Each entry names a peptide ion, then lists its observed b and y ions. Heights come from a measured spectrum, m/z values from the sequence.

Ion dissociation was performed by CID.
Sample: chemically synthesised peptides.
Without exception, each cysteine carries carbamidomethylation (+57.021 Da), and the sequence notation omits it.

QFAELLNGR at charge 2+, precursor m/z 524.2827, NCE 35
232.140 18 y2
276.134 9 b2
346.183 32 y3
347.171 68 b3
459.267 95 y4
460.253 68 y8^2
476.214 5 b4
572.352 100 y5
589.298 5 b5
701.394 14 y6
702.382 23 b6
772.431 18 y7

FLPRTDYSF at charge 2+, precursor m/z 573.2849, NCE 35
166.086 6 y1
253.118 9 y2
261.160 25 b2
416.182 4 y3
443.209 47 y7^2
447.229 3 b7^2
490.745 48 b8^2
499.751 25 y8^2
514.314 7 b4
531.209 4 y4
615.361 2 b5
632.256 2 y5
730.388 6 b6
788.357 2 y6
885.410 100 y7
893.452 15 b7
980.484 20 b8
998.494 3 y8

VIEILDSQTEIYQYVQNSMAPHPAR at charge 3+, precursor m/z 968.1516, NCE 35
342.202 6 b3
343.209 2 y3
455.286 10 b4
568.370 7 b5
577.320 5 y5
604.304 1 y11^2
648.358 3 y6
683.397 5 b6
685.835 1 y12^2
749.865 2 y13^2
770.429 3 b7
779.398 2 y7
831.396 5 y14^2
866.430 1 y8
887.938 7 y15^2
898.488 7 b8
952.460 11 y16^2
999.536 2 b9
1002.983 21 y17^2
1067.013 12 y18^2
1110.529 39 y19^2
1128.578 2 b10
1168.042 100 y20^2
1207.600 2 y11
1224.584 73 y21^2
1241.662 2 b11
1281.126 34 y22^2
1345.648 41 y23^2

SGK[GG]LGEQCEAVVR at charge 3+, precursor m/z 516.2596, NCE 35
175.119 13 y1
187.132 5 y3^2
222.650 1 y4^2
274.187 45 y2
287.171 2 y5^2
343.677 7 b6^2
367.187 32 y6^2
373.256 57 y3
387.199 54 b3
407.706 29 b7^2
431.216 45 y7^2
444.293 100 y4
487.722 43 b8^2
495.737 19 y8^2
500.283 93 b4
524.248 36 y9^2
552.243 36 b9^2
557.304 14 b5
573.336 87 y5
580.790 74 y10^2
587.761 32 b10^2
637.296 13 b11^2
686.347 38 b6
701.859 24 y11^2
730.370 10 y12^2
733.366 62 y6
814.405 18 b7
861.425 7 y7
974.436 2 b8

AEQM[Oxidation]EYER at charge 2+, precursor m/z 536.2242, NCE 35
175.119 7 y1
201.087 10 b2
304.162 24 y2
329.146 9 b3
372.155 3 y5^2
436.184 100 y6^2
467.225 16 y3
476.181 14 b4
500.706 10 y7^2
596.267 16 y4
605.224 5 b5
743.303 29 y5
768.287 9 b6
871.361 33 y6
897.329 14 b7

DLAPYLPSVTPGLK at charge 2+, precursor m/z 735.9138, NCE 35
229.118 1 b2
300.155 4 b3
414.271 5 y4
456.282 1 y9^2
515.319 4 y5
560.271 2 b5
586.340 100 y11^2
614.387 2 y6
621.858 20 y12^2
673.356 29 b6
701.419 3 y7
770.408 1 b7
798.472 36 y8
857.440 1 b8
911.556 4 y9
956.509 3 b9
1057.556 12 b10
1074.619 1 y10
1154.609 1 b11
1171.672 15 y11
1324.715 2 b13

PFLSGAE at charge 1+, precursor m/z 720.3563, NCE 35
219.098 1 y2
245.128 22 b2
276.119 2 y3
358.213 28 b3
363.151 10 y4
445.245 27 b4
476.235 34 y5
502.266 15 b5
573.303 100 b6
623.304 6 y6

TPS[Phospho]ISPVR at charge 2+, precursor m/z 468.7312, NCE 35
175.119 8 y1
199.108 31 b2
274.187 1 y2
286.182 1 y5^2
366.106 7 b3
369.681 20 y6^2
371.240 32 y3
418.207 100 y7^2
458.272 62 y4
479.190 2 b4
566.222 4 b5
571.356 16 y5
738.355 21 y6
762.343 4 b7
835.407 1 y7

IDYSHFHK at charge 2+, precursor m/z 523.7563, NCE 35
229.118 12 b2
284.172 7 y2
392.182 10 b3
409.701 100 y6^2
431.240 13 y3
450.704 5 b7^2
467.214 37 y7^2
479.214 2 b4
568.299 10 y4
616.273 9 b5
655.331 19 y5
763.341 12 b6
818.394 34 y6
900.400 28 b7
933.421 12 y7

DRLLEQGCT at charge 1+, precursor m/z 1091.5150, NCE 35
498.303 2 b4
627.346 13 b5
755.405 2 b6
812.426 3 b7
972.457 6 b8
976.488 100 y8

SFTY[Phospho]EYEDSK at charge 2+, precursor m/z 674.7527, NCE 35
234.145 12 y2
235.108 11 b2
336.155 9 b3
349.172 14 y3
385.664 1 y6^2
478.214 15 y4
507.179 2 y7^2
579.185 6 b4
631.237 20 y9^2
641.278 28 y5
708.228 10 b5
770.320 21 y6
871.291 10 b6
1000.334 11 b7
1013.350 42 y7
1114.398 100 y8
1115.360 37 b8
1202.393 9 b9

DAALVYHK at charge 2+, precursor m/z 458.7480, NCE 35
147.113 7 y1
187.071 40 b2
258.108 72 b3
273.655 1 y4^2
284.172 10 y2
330.197 8 y5^2
365.716 84 y6^2
371.193 32 b4
385.695 3 b7^2
401.235 46 y7^2
447.235 57 y3
470.261 8 b5
546.303 100 y4
633.324 5 b6
659.388 80 y5
730.425 56 y6
770.383 17 b7

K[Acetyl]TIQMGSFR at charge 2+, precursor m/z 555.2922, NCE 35
175.119 4 y1
233.624 2 y4^2
272.160 35 b2
299.144 2 y5^2
322.187 16 y2
322.675 3 b5^2
363.174 1 y6^2
385.245 30 b3
409.219 14 y3
419.716 2 y7^2
466.241 78 y4
468.236 4 b8^2
470.239 7 y8^2
513.303 32 b4
597.281 69 y5
644.344 27 b5
701.365 7 b6
725.340 79 y6
788.397 7 b7
838.424 100 y7
935.466 7 b8
939.472 12 y8

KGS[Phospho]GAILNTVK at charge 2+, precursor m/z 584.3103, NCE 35
186.124 19 b2
246.181 11 y2
344.224 1 y6^2
347.229 19 y3
353.122 18 b3
354.178 2 b7^2
410.144 5 b4
411.199 2 b8^2
461.272 54 y4
481.181 23 b5
511.258 4 b10^2
520.263 3 y10^2
574.356 61 y5
594.265 23 b6
687.440 46 y6
707.349 30 b7
758.477 10 y7
815.499 100 y8
821.392 16 b8
922.439 24 b9
982.497 24 y9
1021.508 34 b10
1039.518 28 y10